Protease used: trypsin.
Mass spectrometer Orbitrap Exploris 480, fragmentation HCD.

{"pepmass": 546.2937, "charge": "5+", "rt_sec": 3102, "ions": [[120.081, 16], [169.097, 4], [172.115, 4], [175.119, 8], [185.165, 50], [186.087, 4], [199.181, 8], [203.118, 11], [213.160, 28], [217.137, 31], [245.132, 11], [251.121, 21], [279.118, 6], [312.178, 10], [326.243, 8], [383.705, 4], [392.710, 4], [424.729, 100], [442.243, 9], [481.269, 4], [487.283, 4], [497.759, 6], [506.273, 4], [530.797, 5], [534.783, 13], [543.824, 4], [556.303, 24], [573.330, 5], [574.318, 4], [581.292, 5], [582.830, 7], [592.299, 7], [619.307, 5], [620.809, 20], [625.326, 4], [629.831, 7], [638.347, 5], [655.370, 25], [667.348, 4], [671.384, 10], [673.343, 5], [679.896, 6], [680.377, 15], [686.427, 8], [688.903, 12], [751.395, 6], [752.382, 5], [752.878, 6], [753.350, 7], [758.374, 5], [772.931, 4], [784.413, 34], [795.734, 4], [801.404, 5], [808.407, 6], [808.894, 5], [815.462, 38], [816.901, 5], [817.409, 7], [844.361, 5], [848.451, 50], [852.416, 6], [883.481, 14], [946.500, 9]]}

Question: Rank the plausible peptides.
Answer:
* LVLLAERPHGVSSQGN[Deamidated]GQVEVMLHR 98%

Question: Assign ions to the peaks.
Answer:
mz,ion
185.165,a2
784.413,y6
213.160,b2
655.370,y5
556.303,y4
620.809,y11++
883.481,y7
534.783,y9++
312.178,y2
671.384,b13-H2O++
442.243,y7++
326.243,b3
175.119,y1
592.299,y10++
497.759,y8-NH3++
801.404,y22+++
638.347,y5-NH3
383.705,y6-H2O++
543.824,b10++
392.710,y6++
772.931,b15++
506.273,y8++

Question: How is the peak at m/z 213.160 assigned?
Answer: m/z 213.160, ion b2, the first 2 residues (LV), charge 1+.